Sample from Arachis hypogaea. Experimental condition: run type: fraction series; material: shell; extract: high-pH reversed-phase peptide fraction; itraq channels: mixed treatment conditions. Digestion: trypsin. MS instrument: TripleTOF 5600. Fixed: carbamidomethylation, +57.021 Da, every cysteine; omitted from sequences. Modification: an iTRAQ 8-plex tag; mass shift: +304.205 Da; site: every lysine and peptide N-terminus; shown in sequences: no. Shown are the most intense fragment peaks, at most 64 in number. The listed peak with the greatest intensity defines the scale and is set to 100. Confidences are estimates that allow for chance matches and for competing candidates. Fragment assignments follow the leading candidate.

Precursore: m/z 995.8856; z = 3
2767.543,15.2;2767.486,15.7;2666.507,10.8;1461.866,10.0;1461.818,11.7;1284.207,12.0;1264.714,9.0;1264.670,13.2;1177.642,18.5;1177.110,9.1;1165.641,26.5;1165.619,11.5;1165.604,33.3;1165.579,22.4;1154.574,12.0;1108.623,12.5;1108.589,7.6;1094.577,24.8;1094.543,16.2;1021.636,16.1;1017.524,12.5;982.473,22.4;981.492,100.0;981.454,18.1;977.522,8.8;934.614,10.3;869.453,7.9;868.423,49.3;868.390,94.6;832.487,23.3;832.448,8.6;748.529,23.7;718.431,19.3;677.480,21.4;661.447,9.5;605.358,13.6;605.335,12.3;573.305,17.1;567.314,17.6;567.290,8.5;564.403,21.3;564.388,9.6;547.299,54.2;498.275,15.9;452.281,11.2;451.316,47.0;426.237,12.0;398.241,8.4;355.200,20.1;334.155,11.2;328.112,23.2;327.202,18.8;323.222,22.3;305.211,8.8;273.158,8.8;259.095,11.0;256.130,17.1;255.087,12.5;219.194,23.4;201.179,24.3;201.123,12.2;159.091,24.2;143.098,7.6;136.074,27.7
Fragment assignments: 451.316 is y1 +K, 564.403 is y2 +I, 677.480 is y3 +L, 748.529 is y4 +A, 934.614 is y5 +W, 1021.636 is y6 +S, 1461.818 is y10, 605.358 is b3 +SNV, 718.431 is b4 +I, 832.487 is b5 +N, 1108.623 is b7 +YL, 977.522 is b6-18, 1177.642 is b8-18, 327.202 is internal-NVI, 328.112 is internal-PDD, 136.074 is Imm-Y, 159.091 is Imm-W, 305.211 is intact tag
Candidates:
* SNVINYLSLSEPDDISWALIK: confident, 99%
Molecular formula: C122[13C]14H217N31[15N]2O41
Precursor mass error: +1.0 ppm
Share of listed intensity explained: 28%
Backbone bonds with an ion: 11 of 20
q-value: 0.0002
Measured neutral mass: 2984.635 Da
Residues the ladder does not order: S1-V3, Y6-L7, S8-E11, P12-I15